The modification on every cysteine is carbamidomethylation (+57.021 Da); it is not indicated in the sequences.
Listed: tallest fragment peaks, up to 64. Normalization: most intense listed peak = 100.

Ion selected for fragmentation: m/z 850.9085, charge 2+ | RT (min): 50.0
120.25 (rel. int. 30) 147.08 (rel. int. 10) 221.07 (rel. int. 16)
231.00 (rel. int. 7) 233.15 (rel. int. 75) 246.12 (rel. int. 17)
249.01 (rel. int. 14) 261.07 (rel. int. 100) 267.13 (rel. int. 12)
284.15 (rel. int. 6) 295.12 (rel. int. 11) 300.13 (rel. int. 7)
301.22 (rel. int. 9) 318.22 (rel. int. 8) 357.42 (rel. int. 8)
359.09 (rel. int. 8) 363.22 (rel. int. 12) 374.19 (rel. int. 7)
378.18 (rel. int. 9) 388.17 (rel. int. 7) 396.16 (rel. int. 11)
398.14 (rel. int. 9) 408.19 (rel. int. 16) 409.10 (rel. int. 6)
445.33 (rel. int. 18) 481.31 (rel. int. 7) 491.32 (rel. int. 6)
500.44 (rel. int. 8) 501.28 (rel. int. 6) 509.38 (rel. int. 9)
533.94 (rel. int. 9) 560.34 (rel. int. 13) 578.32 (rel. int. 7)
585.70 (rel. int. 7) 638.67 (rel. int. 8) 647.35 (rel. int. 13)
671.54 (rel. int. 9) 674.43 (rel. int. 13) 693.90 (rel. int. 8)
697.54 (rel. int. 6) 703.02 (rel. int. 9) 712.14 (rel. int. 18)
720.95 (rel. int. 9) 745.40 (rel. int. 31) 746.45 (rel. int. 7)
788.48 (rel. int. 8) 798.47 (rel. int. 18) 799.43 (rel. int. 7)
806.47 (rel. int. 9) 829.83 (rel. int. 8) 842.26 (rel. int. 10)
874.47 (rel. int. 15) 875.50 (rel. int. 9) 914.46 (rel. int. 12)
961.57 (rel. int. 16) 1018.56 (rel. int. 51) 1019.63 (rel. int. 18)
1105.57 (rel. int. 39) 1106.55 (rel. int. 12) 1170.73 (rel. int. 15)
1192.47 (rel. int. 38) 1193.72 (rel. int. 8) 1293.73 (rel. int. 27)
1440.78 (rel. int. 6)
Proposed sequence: IFFTSSGSEANDAQVK (prob. 99%)
Mods: none; Molecular formula: C74H113N19O27; Precursor mass error: -1.7 ppm; Explained intensity: 65%; Cleavages seen: 14 of 15; Measured neutral mass: 1699.802 Da; Residues the ladder does not order: I1-F2
Annotation: 147.08 -> y1 +K; 246.12 -> y2 +V; 374.19 -> y3 +Q; 445.33 -> y4 +A; 560.34 -> y5 +D; 674.43 -> y6 +N; 745.40 -> y7 +A; 874.47 -> y8 +E; 961.57 -> y9 +S; 1018.56 -> y10 +G; 1105.57 -> y11 +S; 1192.47 -> y12 +S; 1293.73 -> y13 +T; 647.35 -> y13++; 1440.78 -> y14 +F; 720.95 -> y14++; 261.07 -> b2 +IF; 408.19 -> b3 +F; 509.38 -> b4 +T; 491.32 -> b4-H2O; 578.32 -> b5-H2O; 233.15 -> a2; 842.26 -> parent-H2O++; 120.25 -> imm(F); 409.10 -> b3 iso1; 746.45 -> y7 iso1; 875.50 -> y8 iso1; 1019.63 -> y10 iso1; 1106.55 -> y11 iso1

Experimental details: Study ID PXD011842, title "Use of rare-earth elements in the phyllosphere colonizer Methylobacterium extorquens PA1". Organism(s): Methylorubrum extorquens PA1. Experimental condition: strain: PA1; material: bacterial cells. Digest: trypsin. Instrument: Orbitrap Fusion (fragmentation by HCD). Fragment masses are of low resolution, good to about 0.5 m/z.